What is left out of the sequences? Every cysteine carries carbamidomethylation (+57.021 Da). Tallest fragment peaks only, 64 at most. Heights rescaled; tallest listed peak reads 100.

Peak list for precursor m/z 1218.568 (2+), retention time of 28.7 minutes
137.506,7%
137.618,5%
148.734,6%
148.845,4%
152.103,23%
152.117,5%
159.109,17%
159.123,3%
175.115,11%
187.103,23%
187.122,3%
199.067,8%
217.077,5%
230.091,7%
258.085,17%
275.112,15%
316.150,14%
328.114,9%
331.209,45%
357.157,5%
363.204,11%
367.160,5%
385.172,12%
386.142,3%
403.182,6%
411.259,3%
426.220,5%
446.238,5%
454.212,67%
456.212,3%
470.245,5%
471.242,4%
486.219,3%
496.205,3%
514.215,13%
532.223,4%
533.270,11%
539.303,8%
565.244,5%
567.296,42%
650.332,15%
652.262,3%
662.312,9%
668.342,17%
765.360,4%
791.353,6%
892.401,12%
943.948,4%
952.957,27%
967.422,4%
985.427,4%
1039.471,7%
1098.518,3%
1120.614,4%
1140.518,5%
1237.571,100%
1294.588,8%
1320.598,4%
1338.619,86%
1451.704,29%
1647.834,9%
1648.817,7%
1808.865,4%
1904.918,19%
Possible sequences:
1) SVESEPCK[Crotonyl]ITPTFTEESDGVR - 99%
Modifications: crotonylation on K8
Chemical formula: C103H162N26O40S
Explained intensity: 69%
Cleavages seen: 15 of 20
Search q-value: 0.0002
Protein match: UPF0381 protein YfcZ (yfcZ, P0AD33)
Organism: Escherichia coli
Observed mass: 2435.121 Da
Residues the ladder does not order: S1-E3, P6-C7, G19-R21
Labelled peaks: 316.15 b(3), 331.21 y(3), 357.16 internal-CK[Crotonyl], 385.17 b(4)-H2O, 403.18 b(4), 411.26 internal-K[Crotonyl]IT, 446.24 y(4), 454.21 internal-PCK[Crotonyl], 470.25 internal-CK[Crotonyl]I, 514.22 b(5)-H2O, 532.22 b(5), 533.27 y(5), 567.30 internal-PCK[Crotonyl]I, 662.31 y(6), 668.34 internal-PCK[Crotonyl]IT, 791.35 y(7), 892.40 y(8), 943.95 y(16)-H2O 2+, 952.96 y(16) 2+, 967.42 b(8)-H2O, 985.43 b(8), 1039.47 y(9), 1098.52 b(9), 1140.52 y(10), 1237.57 y(11), 1320.60 y(12)-H2O, 1338.62 y(12), 1451.70 y(13), 1647.83 y(14), 1904.92 y(16)

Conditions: The sample was sourced from Escherichia coli. Recorded for this sample: material: whole-cell protein; genotype: wild type; extract: crotonyl-lysine peptide enrichment. The enzyme used for digestion was trypsin. Fragmentation by HCD; spectra measured on Q Exactive.